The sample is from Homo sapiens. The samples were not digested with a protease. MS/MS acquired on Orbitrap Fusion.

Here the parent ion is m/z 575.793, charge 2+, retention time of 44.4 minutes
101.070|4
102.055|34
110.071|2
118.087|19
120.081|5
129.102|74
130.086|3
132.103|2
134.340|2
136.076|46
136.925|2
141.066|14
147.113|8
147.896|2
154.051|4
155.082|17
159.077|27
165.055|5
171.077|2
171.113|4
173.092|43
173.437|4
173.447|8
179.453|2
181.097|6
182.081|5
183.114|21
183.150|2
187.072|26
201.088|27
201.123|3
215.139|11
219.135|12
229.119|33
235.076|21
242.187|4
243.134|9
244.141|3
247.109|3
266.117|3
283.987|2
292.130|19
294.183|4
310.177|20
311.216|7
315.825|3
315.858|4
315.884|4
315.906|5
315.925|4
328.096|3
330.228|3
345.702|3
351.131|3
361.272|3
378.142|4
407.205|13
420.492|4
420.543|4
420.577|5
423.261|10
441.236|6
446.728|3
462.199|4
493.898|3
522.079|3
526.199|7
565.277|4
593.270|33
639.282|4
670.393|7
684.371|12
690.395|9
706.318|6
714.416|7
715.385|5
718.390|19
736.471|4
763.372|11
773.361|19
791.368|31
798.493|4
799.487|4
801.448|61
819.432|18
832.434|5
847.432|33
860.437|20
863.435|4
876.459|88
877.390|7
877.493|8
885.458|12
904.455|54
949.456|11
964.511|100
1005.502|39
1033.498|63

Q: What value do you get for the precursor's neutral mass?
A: 1149.571 Da, calculated as (m/z − 1.00728) × 2.

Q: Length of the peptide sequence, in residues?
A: A total of 10 residues.

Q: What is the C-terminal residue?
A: Residue: valine (V).

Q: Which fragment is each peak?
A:
* 118.087 = y1+
* 714.416 = y6+
* 801.448 = y7+
* 964.511 = y8+
* 187.072 = b2+
* 593.270 = b5+
* 791.368 = b7+
* 904.455 = b8+
* 1033.498 = b9+
* 229.119 = y2-H2O+
* 773.361 = b7-H2O+
* 159.077 = a2+
* 565.277 = a5+
* 763.372 = a7+
* 876.459 = a8+
* 1005.502 = a9+
* 407.205 = YSR internal
* 441.236 = PTLE internal
* 102.055 = imm. E
* 136.076 = imm. Y

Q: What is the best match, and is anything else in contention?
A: GEYSRPTLEV (secure)

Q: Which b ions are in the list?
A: b2, b5, b7, b8 and b9.